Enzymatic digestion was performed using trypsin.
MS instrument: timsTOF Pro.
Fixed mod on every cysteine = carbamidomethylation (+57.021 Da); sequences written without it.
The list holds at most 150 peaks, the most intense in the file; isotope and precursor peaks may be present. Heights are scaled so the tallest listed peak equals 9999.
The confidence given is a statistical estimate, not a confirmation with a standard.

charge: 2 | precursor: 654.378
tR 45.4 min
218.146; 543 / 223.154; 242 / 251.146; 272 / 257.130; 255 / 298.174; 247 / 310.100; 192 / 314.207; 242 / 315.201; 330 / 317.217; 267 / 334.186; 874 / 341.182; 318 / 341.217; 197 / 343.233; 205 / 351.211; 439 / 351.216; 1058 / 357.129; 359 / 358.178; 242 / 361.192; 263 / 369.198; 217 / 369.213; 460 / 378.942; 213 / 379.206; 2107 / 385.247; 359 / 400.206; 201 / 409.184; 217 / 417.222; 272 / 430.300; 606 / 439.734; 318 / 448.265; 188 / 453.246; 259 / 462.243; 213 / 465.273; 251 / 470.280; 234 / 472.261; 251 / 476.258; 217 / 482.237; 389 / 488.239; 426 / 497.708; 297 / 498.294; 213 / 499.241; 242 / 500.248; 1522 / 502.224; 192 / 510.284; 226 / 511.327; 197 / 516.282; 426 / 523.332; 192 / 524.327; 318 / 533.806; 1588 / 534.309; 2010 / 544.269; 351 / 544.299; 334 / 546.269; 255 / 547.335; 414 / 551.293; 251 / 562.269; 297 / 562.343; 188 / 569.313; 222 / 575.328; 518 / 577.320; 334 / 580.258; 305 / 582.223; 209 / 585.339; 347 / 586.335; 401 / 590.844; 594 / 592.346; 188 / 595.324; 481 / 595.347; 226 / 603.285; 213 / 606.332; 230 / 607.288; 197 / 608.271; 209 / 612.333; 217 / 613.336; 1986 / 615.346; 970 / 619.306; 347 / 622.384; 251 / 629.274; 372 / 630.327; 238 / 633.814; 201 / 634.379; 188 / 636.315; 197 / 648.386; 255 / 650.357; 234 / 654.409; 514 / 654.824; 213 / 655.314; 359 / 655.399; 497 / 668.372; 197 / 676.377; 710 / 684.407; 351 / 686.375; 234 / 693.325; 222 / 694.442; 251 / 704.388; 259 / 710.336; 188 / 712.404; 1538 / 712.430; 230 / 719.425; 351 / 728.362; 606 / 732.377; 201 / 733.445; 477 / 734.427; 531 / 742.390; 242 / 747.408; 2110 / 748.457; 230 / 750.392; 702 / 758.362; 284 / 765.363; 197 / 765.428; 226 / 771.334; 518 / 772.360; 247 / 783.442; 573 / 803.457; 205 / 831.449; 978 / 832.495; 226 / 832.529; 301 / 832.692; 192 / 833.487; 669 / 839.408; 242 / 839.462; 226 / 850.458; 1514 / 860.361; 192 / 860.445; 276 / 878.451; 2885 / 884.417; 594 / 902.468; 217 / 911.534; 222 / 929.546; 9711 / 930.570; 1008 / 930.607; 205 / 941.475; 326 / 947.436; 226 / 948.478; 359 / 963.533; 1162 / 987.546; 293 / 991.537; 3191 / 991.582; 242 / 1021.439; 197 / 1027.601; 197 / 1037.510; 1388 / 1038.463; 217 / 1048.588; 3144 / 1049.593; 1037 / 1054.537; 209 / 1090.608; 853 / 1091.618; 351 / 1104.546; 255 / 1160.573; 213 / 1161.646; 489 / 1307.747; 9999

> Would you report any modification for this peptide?
No, nothing to report.

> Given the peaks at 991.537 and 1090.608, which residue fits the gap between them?
A gap of 99.071 fits valine (V), residue mass 99.068.

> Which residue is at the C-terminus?
That is lysine (K).

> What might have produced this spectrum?
GALHPVTAMLVAK
Est. probability: 0.99

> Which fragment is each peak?
218.15 y2, 317.22 y3, 430.30 y4, 832.50 y8, 929.55 y9, 465.27 y9^2, 533.81 y10^2, 379.21 b4, 476.26 b5, 575.33 b6, 676.38 b7, 747.41 b8, 878.45 b9, 439.73 b9^2, 991.54 b10, 1090.61 b11, 1161.65 b12, 615.35 y6-17, 911.53 y9-18, 1048.59 y10-18, 361.19 b4-18, 860.45 b9-18, 351.21 a4, 448.27 a5, 547.34 a6, 850.46 a9, 1307.75 parent, 298.17 internal PVT, 334.19 internal HPV, 369.21 internal PVTA, 613.34 internal PVTAML, 534.31 y10^2 M+1, 1049.59 y10-18 M+1, 1091.62 b11 M+1